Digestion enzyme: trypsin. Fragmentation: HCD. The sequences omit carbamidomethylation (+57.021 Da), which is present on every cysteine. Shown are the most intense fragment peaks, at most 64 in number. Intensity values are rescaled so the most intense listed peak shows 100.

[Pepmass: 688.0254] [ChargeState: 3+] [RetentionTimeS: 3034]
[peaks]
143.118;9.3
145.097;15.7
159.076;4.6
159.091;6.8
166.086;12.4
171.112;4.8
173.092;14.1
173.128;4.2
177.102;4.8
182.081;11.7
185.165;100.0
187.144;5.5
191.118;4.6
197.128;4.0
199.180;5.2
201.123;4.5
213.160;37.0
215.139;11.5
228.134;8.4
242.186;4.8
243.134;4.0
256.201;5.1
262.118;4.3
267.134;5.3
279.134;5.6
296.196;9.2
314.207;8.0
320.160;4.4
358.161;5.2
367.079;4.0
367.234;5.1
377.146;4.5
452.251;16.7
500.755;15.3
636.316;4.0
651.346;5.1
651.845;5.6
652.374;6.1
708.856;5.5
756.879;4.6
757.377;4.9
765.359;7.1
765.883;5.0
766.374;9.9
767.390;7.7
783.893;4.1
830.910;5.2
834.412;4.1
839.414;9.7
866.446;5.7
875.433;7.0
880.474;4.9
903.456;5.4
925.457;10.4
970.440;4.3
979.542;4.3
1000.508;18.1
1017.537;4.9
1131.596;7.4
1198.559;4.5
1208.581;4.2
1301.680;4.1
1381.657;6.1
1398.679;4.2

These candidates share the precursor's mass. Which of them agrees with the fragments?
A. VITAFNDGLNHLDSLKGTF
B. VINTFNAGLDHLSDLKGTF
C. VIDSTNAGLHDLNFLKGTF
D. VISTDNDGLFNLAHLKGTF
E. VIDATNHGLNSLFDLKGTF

The answer is A, VITAFNDGLNHLDSLKGTF. Matched b and y ions by option: 14 for A, 9 for B, 5 for C, 5 for D and 5 for E.

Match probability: 99%
Fragment ions:
185.17 a2
213.16 b2
1000.51 y9-17
452.25 y4
145.10 internal TA-28
500.76 y9-17^2+
173.09 internal TA
166.09 y1
215.14 internal IT
925.46 y17^2+
839.41 y15^2+
143.12 internal GL-28
296.20 b3-18
228.13 internal LN
314.21 b3
767.39 y7
651.85 y12^2+ 13C
708.86 y13^2+
187.14 internal IT-28
267.13 y2
830.91 y15-17^2+
367.23 b4-18
651.35 y12^2+
765.88 y14^2+
757.38 y14-18^2+ 13C
880.47 y8
1017.54 y9
242.19 internal LK
171.11 internal GL
756.88 y14-18^2+
159.08 internal GT
377.15 internal FND
201.12 internal SL
320.16 internal TAF
262.12 internal FN
173.13 internal SL-28
1301.68 y12
197.13 internal IT-18